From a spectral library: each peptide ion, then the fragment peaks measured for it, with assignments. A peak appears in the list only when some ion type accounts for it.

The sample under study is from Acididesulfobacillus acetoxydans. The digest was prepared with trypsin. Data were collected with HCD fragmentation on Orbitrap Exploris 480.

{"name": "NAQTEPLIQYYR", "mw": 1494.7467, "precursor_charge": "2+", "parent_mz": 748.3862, "mz_values": [101.072, 102.056, 136.076, 158.093, 175.120, 183.151, 186.089, 200.105, 211.145, 212.104, 230.115, 297.121, 314.149, 338.182, 397.186, 398.171, 415.195, 476.768, 501.253, 526.231, 629.308, 646.837, 742.393, 855.482, 952.531, 1081.572, 1164.620, 1182.622, 1310.685], "intensity_values": [20, 6, 6, 8, 10, 4, 10, 4, 4, 9, 4, 4, 19, 3, 6, 4, 6, 6, 7, 7, 19, 9, 10, 4, 100, 22, 3, 39, 7], "ann": ["Q immonium", "E immonium", "Y immonium", "a2", "y1", "int(PL-28)", "b2", "int(AQ)", "int(PL)", "int(QT-18)", "int(QT)", "b3-17", "b3", "y2", "b4-18", "b4-17", "b4", "y7^2", "y3", "b5-18", "y4", "y10-18^2", "y5", "y6", "y7", "y8", "y9-18", "y9", "y10"]}
Probability correct: 99%